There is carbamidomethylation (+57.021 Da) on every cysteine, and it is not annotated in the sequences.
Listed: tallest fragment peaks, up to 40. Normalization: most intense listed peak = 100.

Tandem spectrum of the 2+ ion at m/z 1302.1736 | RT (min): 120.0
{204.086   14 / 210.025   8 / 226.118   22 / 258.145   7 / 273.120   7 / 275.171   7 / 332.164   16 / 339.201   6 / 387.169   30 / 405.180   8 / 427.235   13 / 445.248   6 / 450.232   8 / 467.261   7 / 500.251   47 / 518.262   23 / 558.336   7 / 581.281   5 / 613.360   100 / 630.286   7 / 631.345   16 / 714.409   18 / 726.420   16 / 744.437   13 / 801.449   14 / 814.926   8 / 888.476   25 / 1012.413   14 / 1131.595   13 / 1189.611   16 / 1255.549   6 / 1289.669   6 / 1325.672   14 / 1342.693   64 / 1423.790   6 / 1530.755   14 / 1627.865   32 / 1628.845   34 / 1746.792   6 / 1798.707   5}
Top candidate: SVSMIILLTDGMPNSGVSSTPQIQK
Confidence: 99%
Could also be: nothing close
Elemental formula: C111H191N29O38S2; Monoisotopic mass: 2602.3346 Da; Explained intensity: 71%; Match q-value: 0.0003; Organism: Salmo salar; Precursor neutral mass: 2602.333 Da
Peak annotations:
y2 275.17
y5 613.36
y6 714.41
y7 801.45
y8 888.48
y11 1131.60
y13 1342.69
y15 1530.76
b4 405.18
b5 518.26
b6 631.35
b7 744.44
y2-NH3 258.15
y13-NH3 1325.67
b4-H2O 387.17
b5-H2O 500.25
b7-H2O 726.42
int(PQ) 226.12
int(SMI) 332.16
int(PQI) 339.20
int(SMII) 445.25
int(PQIQ) 467.26

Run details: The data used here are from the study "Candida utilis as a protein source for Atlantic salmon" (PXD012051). Sampled organism(s): Salmo salar. Sample details: material: blood plasma. Protein cleavage by trypsin. Instrument = Q Exactive.